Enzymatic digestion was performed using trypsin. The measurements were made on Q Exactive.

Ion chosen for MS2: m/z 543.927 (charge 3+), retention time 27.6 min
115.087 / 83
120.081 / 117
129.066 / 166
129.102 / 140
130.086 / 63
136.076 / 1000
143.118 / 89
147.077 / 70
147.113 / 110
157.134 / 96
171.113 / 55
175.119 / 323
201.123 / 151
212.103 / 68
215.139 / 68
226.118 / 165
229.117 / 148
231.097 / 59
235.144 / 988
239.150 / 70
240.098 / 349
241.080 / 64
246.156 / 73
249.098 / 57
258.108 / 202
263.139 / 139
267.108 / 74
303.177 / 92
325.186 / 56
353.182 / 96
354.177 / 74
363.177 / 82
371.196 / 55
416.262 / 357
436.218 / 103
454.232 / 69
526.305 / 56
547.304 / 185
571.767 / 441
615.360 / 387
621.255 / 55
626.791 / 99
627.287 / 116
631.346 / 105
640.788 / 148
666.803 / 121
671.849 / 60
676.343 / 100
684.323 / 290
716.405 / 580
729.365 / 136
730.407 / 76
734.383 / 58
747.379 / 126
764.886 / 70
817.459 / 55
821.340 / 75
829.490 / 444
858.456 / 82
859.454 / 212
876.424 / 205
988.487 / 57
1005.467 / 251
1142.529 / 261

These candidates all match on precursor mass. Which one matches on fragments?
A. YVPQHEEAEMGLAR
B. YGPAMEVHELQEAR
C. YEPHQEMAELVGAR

Chosen: A (YVPQHEEAEMGLAR).

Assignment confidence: 0.99
Identified fragments: 136.076 (imm(Y)), 235.144 (a2), 571.767 (y10²⁺), 416.262 (y4), 175.119 (y1), 684.323 (y12²⁺), 1142.529 (y10), 1005.467 (y9), 876.424 (y8), 547.304 (y5), 226.118 (int(PQ)), 263.139 (b2), 729.365 (y7-H2O), 747.379 (y7), 627.287 (y11-NH3²⁺), 676.343 (y6), 626.791 (y11-H2O²⁺), 143.118 (int(GL-CO)), 363.177 (int(PQH)), 267.108 (int(HE)), 246.156 (y2), 249.098 (int(HE-H2O)), 325.186 (int(VPQ)), 171.113 (int(GL))